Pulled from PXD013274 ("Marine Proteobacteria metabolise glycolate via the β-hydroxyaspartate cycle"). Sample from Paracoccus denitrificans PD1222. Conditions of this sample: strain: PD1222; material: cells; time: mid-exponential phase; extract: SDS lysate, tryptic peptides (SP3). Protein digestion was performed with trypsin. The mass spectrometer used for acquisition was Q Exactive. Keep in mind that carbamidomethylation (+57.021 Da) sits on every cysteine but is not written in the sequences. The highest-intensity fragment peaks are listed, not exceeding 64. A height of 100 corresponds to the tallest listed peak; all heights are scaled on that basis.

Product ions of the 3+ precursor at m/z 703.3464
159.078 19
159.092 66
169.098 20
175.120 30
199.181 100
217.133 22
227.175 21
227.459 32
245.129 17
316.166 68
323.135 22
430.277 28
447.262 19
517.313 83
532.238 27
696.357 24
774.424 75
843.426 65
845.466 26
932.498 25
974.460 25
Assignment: ILEGDPAFMAMSAAWSAALR, 0.99
Modifications: none | Theoretical neutral mass: 2107.0231 Da | Error: -2.7 ppm | Explained intensity: 83% | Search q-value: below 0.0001 | Source protein: 20S proteasome, A and B subunits (Pden_0826, A1B094) | Taxon: Paracoccus denitrificans
Ions assigned: a2 199.181; y5 517.313; y7 774.424; internal PAF 316.166; imm(W) 159.092; b8 843.426; y1 175.120; y4 430.277; y8 845.466; b9 974.460; y9 932.498; b7 696.357; b2 227.175; internal PA 169.098; internal SA 159.078